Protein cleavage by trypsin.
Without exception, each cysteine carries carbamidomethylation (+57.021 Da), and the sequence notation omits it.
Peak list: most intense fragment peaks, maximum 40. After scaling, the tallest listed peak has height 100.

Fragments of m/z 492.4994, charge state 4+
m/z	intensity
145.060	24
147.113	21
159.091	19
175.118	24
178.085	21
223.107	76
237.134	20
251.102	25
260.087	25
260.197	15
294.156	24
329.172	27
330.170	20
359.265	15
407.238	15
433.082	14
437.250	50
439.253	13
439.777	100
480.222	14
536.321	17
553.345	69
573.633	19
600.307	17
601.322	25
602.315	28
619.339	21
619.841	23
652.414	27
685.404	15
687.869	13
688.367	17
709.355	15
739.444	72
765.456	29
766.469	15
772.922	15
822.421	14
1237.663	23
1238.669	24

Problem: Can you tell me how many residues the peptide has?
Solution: Residue count: 18.

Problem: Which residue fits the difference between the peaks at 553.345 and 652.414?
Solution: Gap of 99.069 observed, consistent with residue mass 99.068 for valine (V).

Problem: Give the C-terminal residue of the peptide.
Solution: It is lysine (K).

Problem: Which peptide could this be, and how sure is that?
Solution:
* YSGDAVHPSWQSVGHVIK | very strong, 99%

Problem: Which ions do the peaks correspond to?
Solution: 223.11 [a2] | 739.44 [y7] | 553.35 [y5] | 652.41 [y6] | 260.09 [int SGD] | 251.10 [b2] | 294.16 [int VGH] | 1238.67 [y11 M+1] | 145.06 [int SG] | 1237.66 [y11] | 619.84 [y11²⁺ M+1] | 619.34 [y11²⁺] | 147.11 [y1] | 237.13 [int VH] | 159.09 [imm. W] | 536.32 [y5-NH3] | 688.37 [y12²⁺ M+1] | 407.24 [int GHVI] | 772.92 [y14²⁺] | 359.27 [y3] | 260.20 [y2] | 687.87 [y12²⁺]

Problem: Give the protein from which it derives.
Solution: Regulator of nonsense transcripts 1 homolog (UPF1, Q9FJR0), residues 385 to 402.

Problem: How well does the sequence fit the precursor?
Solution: The mass error is -0.6 ppm, as the calculated m/z is 492.4997.

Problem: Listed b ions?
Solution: b2.